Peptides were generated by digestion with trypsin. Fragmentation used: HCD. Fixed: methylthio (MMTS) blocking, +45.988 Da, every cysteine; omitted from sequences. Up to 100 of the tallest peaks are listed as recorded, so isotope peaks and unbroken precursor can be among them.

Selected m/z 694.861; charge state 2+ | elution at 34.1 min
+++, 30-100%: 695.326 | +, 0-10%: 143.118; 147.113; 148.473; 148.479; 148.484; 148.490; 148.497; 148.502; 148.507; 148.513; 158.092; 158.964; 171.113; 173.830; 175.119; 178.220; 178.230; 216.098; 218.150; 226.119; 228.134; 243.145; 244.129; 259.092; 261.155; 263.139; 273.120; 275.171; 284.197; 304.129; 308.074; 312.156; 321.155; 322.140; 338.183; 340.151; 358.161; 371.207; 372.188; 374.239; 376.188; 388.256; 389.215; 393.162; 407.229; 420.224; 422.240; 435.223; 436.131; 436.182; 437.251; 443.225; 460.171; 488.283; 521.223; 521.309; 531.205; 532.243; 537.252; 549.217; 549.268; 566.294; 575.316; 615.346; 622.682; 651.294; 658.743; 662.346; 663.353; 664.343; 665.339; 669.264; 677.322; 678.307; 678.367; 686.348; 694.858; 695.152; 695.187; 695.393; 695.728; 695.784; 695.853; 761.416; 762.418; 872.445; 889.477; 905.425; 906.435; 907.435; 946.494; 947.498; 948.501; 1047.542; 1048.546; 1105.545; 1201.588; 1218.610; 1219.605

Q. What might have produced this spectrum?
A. AVGNTGQVSSVQNK - confident, 99%

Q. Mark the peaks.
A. 147.113 y1, 261.155 y2, 389.215 y3, 488.283 y4, 575.316 y5, 662.346 y6, 761.416 y7, 889.477 y8, 946.494 y9, 1047.542 y10, 1218.610 y12, 171.113 b2, 228.134 b3, 443.225 b5, 243.145 y2-H2O, 244.129 y2-NH3, 371.207 y3-H2O, 372.188 y3-NH3, 872.445 y8-NH3, 1201.588 y12-NH3, 143.118 a2, 686.348 p-NH3 2+, 694.858 p 2+, 273.120 int(GNT), 663.353 y6 iso1, 762.418 y7 iso1, 947.498 y9 iso1, 948.501 y9 iso2, 1048.546 y10 iso1, 1219.605 y12 iso1